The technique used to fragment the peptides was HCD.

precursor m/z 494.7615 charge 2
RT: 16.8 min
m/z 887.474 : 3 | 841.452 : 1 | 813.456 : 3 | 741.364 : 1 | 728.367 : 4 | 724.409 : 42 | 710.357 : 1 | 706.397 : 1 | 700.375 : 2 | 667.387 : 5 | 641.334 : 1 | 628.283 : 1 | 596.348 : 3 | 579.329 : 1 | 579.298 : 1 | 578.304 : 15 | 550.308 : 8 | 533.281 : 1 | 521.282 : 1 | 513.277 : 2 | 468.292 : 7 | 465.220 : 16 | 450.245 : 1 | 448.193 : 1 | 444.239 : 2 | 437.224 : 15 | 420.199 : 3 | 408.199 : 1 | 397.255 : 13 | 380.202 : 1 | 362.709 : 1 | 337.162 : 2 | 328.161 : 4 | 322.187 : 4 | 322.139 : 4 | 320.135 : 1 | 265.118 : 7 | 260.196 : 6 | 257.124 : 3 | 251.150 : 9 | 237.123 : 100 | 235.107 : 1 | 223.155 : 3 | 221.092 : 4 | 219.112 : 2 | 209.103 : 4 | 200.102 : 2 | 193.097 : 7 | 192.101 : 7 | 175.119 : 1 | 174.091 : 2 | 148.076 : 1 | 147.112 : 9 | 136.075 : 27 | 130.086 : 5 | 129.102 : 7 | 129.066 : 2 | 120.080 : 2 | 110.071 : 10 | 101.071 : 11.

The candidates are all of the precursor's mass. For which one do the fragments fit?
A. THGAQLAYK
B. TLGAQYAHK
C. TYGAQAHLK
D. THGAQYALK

C - TYGAQAHLK. Compare the matched b and y ions: 3 for A, 3 for B, 12 for C and 4 for D.

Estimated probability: 0.99
Peak assignments:
| m/z | ion |
|---|---|
| 147.112 | y1 |
| 260.196 | y2 |
| 397.255 | y3 |
| 468.292 | y4 |
| 596.348 | y5 |
| 667.387 | y6 |
| 724.409 | y7 |
| 362.709 | y7(2+) |
| 887.474 | y8 |
| 444.239 | y8(2+) |
| 265.118 | b2 |
| 322.139 | b3 |
| 129.102 | y1-H2O |
| 130.086 | y1-NH3 |
| 579.329 | y5-NH3 |
| 237.123 | a2 |
| 129.066 | int. GA |
| 193.097 | int. YG-CO |
| 200.102 | int. AQ |
| 209.103 | int. AH |
| 221.092 | int. YG |
| 223.155 | int. HL-CO |
| 251.150 | int. HL |
| 257.124 | int. GAQ |
| 322.187 | int. AHL |
| 328.161 | int. GAQA |
| 337.162 | int. QAH |
| 408.199 | int. AQAH |
| 450.245 | int. QAHL |
| 101.071 | immonium Q |
| 110.071 | immonium H |
| 136.075 | immonium Y |